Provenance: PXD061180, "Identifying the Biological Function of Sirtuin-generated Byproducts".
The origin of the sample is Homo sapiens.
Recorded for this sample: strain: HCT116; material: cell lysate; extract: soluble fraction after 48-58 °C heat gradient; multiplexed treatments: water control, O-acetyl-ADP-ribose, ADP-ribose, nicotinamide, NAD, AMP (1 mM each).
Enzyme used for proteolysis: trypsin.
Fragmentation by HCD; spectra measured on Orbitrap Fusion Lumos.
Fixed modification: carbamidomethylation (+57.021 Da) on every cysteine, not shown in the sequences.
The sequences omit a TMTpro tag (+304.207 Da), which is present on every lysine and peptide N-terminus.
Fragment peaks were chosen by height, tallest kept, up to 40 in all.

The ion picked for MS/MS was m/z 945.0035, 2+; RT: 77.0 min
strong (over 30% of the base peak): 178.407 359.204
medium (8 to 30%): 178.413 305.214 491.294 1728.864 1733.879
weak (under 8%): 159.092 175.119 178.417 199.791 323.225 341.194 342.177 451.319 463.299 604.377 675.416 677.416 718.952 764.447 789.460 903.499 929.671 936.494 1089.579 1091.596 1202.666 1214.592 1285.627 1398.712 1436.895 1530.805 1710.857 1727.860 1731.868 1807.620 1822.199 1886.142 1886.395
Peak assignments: 159.092 immonium W; 175.119 y1; 305.214 whole tag; 341.194 y3-H2O; 342.177 y3-NH3; 359.204 y3; 463.299 a1; 491.294 b1; 604.377 b2; 675.416 b3; 789.460 b4; 903.499 b5; 936.494 p-NH3++; 1089.579 b6; 1202.666 b7; 1214.592 y10; 1285.627 y11; 1398.712 y12; 1530.805 b10
Ranking:
1. WIANNWINVDPSR - 0.99
Mods: only the fixed ones
Chemical formula: C80[13C]7H130N22[15N]2O23
Theoretical neutral mass: 1887.9916 Da
Error: +0.4 ppm
Intensity explained: 42%
Protein match: Transmembrane prolyl 4-hydroxylase (P4HTM, Q9NXG6)
Location: 452-464
Organism: Homo sapiens
Neutral mass: 1887.992 Da